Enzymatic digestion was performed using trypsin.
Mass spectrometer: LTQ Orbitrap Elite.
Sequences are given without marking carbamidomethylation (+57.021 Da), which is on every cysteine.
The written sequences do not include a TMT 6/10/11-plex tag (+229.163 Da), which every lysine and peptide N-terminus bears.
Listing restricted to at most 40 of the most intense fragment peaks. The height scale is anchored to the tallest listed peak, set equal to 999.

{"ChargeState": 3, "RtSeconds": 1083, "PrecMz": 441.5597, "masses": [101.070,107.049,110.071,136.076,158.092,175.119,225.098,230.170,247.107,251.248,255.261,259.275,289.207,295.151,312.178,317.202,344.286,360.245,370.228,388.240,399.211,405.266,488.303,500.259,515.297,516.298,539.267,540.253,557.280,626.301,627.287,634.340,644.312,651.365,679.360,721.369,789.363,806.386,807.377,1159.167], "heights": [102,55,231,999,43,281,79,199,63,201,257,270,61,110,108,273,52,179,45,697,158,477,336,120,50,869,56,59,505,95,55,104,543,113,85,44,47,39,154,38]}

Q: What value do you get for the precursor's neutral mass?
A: Neutral mass: 1321.657 Da; formula: (m/z − 1.00728) × 3.

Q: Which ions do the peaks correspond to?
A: 175.12 -> y(1); 312.18 -> y(2); 399.21 -> y(3); 500.26 -> y(4); 557.28 -> y(5); 644.31 -> y(6); 807.38 -> y(7); 317.20 -> b(1); 388.24 -> b(2); 516.30 -> b(3); 679.36 -> b(4); 158.09 -> y(1)-17; 295.15 -> y(2)-17; 539.27 -> y(5)-18; 540.25 -> y(5)-17; 626.30 -> y(6)-18; 627.29 -> y(6)-17; 789.36 -> y(7)-18; 370.23 -> b(2)-18; 806.39 -> b(6)-17; 289.21 -> a(1); 360.25 -> a(2); 488.30 -> a(3); 651.37 -> a(4); 225.10 -> int(SH); 101.07 -> immonium Q; 110.07 -> immonium H; 136.08 -> immonium Y; 230.17 -> whole tag

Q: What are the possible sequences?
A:
#1 SAQYSGTSHR (secure)

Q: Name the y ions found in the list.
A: y1, y2, y3, y4, y5, y6 and y7.